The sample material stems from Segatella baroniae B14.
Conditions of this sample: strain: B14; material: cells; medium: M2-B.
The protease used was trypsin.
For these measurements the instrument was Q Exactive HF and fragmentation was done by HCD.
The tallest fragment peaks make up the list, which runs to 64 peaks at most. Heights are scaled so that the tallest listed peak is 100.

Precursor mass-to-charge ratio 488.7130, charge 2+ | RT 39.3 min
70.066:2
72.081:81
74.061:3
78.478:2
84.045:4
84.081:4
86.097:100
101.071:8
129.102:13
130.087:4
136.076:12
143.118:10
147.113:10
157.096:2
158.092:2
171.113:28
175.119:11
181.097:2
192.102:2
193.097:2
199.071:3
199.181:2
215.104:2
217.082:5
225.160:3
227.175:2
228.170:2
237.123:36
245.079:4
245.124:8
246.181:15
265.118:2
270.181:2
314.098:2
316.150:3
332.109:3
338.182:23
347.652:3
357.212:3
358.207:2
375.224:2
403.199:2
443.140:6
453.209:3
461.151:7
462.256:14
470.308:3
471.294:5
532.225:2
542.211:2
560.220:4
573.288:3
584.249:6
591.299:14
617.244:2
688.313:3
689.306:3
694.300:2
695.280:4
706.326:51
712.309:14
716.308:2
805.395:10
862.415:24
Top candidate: TYQMDYR
Confidence in the match: very high
Chemical formula: C42H61N11O14S
Calculated monoisotopic mass: 975.4120 Da
Mass error: -0.6 ppm
Cleavages seen: 5 of 6
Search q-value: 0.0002
Source protein: Delta-aminolevulinic acid dehydratase (hemB, D8DTV1)
Protein's organism: Segatella baroniae
Precursor neutral mass: 975.411 Da
Assigned peaks: y1 (175.119), y2 (338.182), y3 (453.209), y4 (584.249), y5 (712.309), b2 (265.118), y1-NH3 (158.092), y5-H2O (694.300), y5-NH3 (695.280), y5-H2O(2+) (347.652), a1 (74.061), a2 (237.123), imm Q-NH3 (84.045), imm Q (101.071), imm Y (136.076)
Another precursor seems to contribute: LGVDESEVK (2+, m/z 488.25): y1 (147.113), b2 (171.113), y2 (246.181), b3 (270.181), y3 (375.224), y4 (462.256), y5 (591.299), y6 (706.326), y7 (805.395), y8 (862.415)